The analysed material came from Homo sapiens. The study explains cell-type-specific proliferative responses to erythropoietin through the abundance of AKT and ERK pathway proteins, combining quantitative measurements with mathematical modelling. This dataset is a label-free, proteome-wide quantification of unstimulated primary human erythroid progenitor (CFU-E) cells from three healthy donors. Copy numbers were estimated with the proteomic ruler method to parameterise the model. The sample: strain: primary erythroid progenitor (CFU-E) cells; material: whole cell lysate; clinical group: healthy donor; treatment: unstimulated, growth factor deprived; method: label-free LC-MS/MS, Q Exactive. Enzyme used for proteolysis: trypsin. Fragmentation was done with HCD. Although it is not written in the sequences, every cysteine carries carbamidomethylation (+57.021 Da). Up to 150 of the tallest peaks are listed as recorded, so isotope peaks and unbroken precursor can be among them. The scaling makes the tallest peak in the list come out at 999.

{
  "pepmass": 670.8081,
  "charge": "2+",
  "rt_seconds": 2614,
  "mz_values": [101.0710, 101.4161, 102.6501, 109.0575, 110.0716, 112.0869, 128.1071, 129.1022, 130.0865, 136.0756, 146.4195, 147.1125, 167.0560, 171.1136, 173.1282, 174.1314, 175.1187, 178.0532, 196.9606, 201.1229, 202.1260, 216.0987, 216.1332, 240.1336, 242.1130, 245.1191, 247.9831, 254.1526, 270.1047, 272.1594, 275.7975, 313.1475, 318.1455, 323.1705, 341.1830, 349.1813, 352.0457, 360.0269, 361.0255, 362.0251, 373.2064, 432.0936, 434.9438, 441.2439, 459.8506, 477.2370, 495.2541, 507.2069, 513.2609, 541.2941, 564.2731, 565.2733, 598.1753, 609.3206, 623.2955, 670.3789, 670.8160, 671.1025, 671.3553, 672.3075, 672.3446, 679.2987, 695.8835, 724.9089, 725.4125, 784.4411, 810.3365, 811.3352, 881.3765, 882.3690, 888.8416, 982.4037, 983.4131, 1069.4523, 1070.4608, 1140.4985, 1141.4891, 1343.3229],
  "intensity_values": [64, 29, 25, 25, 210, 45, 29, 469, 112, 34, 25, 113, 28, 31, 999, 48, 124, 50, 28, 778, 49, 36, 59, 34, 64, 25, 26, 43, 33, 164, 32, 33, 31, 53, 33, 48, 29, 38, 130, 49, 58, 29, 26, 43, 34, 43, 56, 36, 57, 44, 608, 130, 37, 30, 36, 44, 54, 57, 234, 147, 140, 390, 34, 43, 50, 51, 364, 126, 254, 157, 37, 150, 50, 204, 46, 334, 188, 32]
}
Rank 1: TVASTAMN(+0.98)SQSSR
Confidence: very high
Alternative assignments: none found
Modified residues: deamidation on N8
Precursor error: -1.6 ppm
Explained intensity: 57%
Backbone bonds with an ion: 9 of 12
Peak identities: 175.1187 is y1 | 349.1813 is y3 | 477.2370 is y4 | 564.2731 is y5 | 679.2987 is y6 | 810.3365 is y7 | 881.3765 is y8 | 1069.4523 is y10 | 1140.4985 is y11 | 201.1229 is b2 | 272.1594 is b3 | 254.1526 is b3-H2O | 341.1830 is b4-H2O | 513.2609 is b6-H2O | 173.1282 is a2 | 171.1136 is internal VA | 216.0987 is internal SQ | 101.0710 is Imm-Q | 112.0869 is Imm-R-NH3 | 174.1314 is a2 M+1 | 202.1260 is b2 M+1 | 565.2733 is y5 M+1 | 811.3352 is y7 M+1 | 1070.4608 is y10 M+1